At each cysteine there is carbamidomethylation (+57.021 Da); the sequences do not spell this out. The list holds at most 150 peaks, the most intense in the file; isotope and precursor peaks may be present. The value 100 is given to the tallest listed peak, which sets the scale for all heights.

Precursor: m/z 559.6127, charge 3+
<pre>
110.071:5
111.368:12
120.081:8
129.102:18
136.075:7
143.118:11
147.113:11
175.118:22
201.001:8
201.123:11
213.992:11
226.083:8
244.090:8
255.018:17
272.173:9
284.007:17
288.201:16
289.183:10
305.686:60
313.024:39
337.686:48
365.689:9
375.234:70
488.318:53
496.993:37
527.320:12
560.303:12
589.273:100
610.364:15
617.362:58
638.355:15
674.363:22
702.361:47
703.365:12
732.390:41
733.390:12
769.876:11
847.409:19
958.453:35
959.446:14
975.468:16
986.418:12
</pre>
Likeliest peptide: LRDM[+15.9949]GIQDDELSLR
Confidence in the match: 0.99
Mods: oxidation on M4; Elemental formula: C68H117N21O26S; Organism: Homo sapiens
Assigned peaks: 175.118 y(1)+, 201.123 internal LS, 244.090 internal QD, 288.201 y(2)+, 375.234 y(3)+, 488.318 y(4)+, 589.273 b(5)+, 617.362 y(5)+, 674.363 a(6)+, 702.361 b(6)+, 703.365 b(6)+ isotope, 732.390 y(6)+, 733.390 y(6)+ isotope, 847.409 y(7)+, 958.453 y(8)-NH3+, 975.468 y(8)+

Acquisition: Species sampled: Homo sapiens. Acquired with HCD fragmentation.